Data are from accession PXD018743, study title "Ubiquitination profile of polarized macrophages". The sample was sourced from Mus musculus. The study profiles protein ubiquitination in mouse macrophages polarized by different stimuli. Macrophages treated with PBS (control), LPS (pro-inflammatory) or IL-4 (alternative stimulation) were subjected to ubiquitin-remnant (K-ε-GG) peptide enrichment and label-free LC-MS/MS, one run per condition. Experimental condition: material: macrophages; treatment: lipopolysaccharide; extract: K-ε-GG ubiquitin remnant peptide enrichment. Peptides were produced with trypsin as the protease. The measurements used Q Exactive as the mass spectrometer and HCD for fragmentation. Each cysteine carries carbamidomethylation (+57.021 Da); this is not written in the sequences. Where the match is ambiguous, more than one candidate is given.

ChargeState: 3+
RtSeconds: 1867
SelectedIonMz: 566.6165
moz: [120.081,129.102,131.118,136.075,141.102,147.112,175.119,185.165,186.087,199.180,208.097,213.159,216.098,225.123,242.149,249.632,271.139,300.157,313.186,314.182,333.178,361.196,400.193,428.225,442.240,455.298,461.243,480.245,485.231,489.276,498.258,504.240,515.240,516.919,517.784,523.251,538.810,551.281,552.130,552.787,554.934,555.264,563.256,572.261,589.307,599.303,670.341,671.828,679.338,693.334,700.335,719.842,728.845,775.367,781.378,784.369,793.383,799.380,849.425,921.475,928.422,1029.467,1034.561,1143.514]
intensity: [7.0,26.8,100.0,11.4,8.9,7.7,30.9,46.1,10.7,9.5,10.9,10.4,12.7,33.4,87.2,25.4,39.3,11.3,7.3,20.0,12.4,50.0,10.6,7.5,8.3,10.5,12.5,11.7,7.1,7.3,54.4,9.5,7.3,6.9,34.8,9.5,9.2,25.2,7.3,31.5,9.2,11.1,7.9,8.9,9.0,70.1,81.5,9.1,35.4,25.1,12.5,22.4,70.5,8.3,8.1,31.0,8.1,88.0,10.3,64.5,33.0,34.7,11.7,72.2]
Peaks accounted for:
  175.119 y1
  361.196 y2
  498.258 y3
  249.632 y3++
  599.303 y4
  300.157 y4++
  670.341 y5
  799.380 y6
  400.193 y6++
  928.422 y7
  1029.467 y8
  515.240 y8++
  1143.514 y9
  572.261 y9++
  693.334 y10++
  728.845 y11++
  242.149 b2
  313.186 b3
  480.245 y3-H2O
  781.378 y6-H2O
  563.256 y9-H2O++
  719.842 y11-H2O++
  784.369 y12-NH3++
  225.123 b2-NH3
  216.098 int. NT
  314.182 int. AK(gg)
  428.225 int. AK(gg)N
  442.240 int. QAK(gg)
Call: LQAK(gg)NTEEATHWR
Certainty: 0.99
Monoisotopic mass: 1696.8281 Da | Mass error: -0.3 ppm | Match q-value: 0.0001 | Protein's organism: Mus musculus | Precursor neutral mass: 1696.828 Da | Stretches of unproven order: L1-Q2